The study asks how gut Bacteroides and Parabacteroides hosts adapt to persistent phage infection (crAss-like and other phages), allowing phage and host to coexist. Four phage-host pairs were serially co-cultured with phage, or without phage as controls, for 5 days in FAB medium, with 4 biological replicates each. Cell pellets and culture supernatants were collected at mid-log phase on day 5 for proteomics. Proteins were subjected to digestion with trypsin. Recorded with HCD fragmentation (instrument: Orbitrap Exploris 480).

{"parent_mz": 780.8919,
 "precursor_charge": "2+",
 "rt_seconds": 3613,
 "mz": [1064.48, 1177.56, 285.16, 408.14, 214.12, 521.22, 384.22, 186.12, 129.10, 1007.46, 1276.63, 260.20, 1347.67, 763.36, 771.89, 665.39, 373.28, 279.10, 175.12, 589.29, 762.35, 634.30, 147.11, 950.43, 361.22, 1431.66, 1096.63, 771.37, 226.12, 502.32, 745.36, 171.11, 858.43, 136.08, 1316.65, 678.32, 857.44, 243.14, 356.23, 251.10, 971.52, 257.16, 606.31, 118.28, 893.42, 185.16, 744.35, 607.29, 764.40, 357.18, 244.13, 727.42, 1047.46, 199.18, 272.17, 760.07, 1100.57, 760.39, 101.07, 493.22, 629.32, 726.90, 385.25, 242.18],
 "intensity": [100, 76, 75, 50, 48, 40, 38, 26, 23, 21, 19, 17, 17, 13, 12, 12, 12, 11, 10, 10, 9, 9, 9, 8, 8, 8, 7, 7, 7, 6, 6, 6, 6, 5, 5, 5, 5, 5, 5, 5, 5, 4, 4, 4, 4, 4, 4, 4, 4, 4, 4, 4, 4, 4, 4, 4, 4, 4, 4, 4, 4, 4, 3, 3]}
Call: NVAVIGGGNTAMDSVR
Confidence: confident, 99%
Molecular formula: C63H109N21O23S
Precursor mass error: -2.1 ppm
Explained intensity: 60%
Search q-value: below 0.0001
Measured neutral mass: 1559.769 Da
Order not fixed by the main ion series: N1-V2, G8-T10, M12-D13, S14-V15
What each peak is: 171.11 int(VA), 175.12 y1, 186.12 a2, 214.12 b2, 257.16 a3, 285.16 b3, 356.23 a4, 361.22 y3, 384.22 b4, 589.29 y12^2+, 607.29 y5, 678.32 y6, 762.35 y7-NH3, 764.40 b9-H2O, 771.89 parent-H2O^2+, 950.43 y9, 1007.46 y10, 1047.46 y11-NH3, 1064.48 y11, 1177.56 y12, 1276.63 y13, 1347.67 y14